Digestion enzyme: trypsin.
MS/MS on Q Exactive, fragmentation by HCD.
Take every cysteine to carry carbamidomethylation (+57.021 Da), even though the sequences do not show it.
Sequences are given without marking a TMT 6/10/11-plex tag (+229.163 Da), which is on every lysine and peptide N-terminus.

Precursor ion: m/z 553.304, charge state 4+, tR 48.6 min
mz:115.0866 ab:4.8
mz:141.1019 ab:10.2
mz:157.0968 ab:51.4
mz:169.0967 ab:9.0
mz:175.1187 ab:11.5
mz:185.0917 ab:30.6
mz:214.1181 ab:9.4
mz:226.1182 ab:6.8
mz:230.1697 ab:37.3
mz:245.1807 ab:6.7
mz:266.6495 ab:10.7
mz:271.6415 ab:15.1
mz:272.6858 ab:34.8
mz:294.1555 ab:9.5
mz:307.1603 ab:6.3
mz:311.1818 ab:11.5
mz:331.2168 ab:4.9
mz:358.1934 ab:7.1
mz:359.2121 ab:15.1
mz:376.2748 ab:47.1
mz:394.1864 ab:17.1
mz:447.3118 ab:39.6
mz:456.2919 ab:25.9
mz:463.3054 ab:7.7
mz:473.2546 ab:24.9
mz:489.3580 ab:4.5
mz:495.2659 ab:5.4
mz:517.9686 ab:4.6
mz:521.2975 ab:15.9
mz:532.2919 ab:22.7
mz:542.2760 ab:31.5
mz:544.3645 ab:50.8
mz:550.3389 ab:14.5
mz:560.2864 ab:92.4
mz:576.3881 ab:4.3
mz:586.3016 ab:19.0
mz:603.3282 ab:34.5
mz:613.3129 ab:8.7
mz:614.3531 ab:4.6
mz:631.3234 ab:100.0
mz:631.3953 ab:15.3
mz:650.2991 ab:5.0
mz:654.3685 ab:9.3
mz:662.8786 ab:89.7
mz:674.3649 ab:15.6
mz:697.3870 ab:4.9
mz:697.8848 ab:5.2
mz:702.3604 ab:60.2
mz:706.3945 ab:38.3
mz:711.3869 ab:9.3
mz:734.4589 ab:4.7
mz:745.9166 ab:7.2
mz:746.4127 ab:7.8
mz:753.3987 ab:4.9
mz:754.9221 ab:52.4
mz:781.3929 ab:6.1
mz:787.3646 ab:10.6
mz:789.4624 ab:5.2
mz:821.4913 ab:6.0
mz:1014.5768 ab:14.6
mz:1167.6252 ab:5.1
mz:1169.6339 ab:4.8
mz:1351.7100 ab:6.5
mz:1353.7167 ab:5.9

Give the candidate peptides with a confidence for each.
ENSAAPSPGRPQSASPAK [0.99]

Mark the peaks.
{"631.3234": "b(4)", "560.2864": "b(3)", "662.8786": "y(11)^2+", "702.3604": "b(5)", "754.9221": "y(13)^2+", "157.0968": "internal PS-CO", "544.3645": "y(3)", "376.2748": "y(1)", "447.3118": "y(2)", "706.3945": "y(12)^2+", "230.1697": "cleaved tag", "272.6858": "y(3)^2+", "603.3282": "a(4)", "542.2760": "b(3)-H2O", "185.0917": "internal PS", "473.2546": "b(2)", "532.2919": "a(3)", "674.3649": "a(5)", "631.3953": "y(4)", "359.2121": "b(1)", "1014.5768": "y(8)", "311.1818": "internal PGR", "141.1019": "internal AP-CO", "654.3685": "y(11)-NH3^2+", "169.0967": "internal AP", "613.3129": "b(4)-H2O", "746.4127": "y(13)-NH3^2+", "745.9166": "y(13)-H2O^2+", "226.1182": "internal PQ", "495.2659": "internal PSPGR", "789.4624": "y(6)", "697.8848": "y(12)-NH3^2+", "697.3870": "y(12)-H2O^2+", "331.2168": "a(1)", "614.3531": "y(10)^2+"}

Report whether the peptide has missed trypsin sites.
No site was missed.

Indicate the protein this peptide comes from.
Paralemmin-1 (Palm, Q9Z0P4), residues 110 to 127.

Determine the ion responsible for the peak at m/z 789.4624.
Ion y(6) is the peak at m/z 789.4624: the last 6 residues (SASPAK), charge 1+.